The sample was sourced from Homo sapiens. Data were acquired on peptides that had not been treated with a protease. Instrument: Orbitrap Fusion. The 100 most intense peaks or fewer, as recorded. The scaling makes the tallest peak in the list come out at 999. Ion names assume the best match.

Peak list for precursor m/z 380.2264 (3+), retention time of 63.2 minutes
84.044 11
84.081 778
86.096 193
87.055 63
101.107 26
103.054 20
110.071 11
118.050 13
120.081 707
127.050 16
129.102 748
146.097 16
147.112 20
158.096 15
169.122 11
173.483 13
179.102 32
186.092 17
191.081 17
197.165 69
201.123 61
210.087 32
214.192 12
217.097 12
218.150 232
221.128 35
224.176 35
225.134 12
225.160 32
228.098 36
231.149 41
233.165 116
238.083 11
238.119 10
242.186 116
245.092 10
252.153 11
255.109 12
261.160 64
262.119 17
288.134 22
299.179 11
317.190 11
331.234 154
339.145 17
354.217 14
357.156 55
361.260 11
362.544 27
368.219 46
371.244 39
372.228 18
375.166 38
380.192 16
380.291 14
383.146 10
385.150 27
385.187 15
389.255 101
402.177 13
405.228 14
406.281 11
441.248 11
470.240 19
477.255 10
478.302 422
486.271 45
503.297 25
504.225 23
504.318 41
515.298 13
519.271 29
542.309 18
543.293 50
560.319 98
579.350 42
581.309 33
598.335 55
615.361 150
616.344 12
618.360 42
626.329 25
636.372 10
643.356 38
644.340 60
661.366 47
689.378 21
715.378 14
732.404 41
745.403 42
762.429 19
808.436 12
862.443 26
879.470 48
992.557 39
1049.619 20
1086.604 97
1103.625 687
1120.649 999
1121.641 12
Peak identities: 218.150 [y2], 331.234 [y3], 478.302 [y4], 579.350 [y5], 636.372 [y6], 242.186 [b2], 389.255 [b3], 503.297 [b4], 252.153 [b4++], 560.319 [b5], 661.366 [b6], 808.436 [b7], 1049.619 [b9], 201.123 [y2-NH3], 618.360 [y6-H2O], 732.404 [y7-H2O], 879.470 [y8-H2O], 992.557 [y9-H2O], 224.176 [b2-H2O], 225.160 [b2-NH3], 371.244 [b3-H2O], 372.228 [b3-NH3], 486.271 [b4-NH3], 542.309 [b5-H2O], 543.293 [b5-NH3], 643.356 [b6-H2O], 644.340 [b6-NH3], 101.107 [a1], 214.192 [a2], 361.260 [a3], 84.081 [immonium K-NH3], 86.096 [immonium L/I], 87.055 [immonium N], 120.081 [immonium F]
Assignment: KLFNGTFLKA, confident, 99%
Modified residues: none
Calculated mass: 1137.6546 Da
Precursor mass error: +2.4 ppm
Bonds covered: 8 of 9
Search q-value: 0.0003
Neutral mass: 1137.657 Da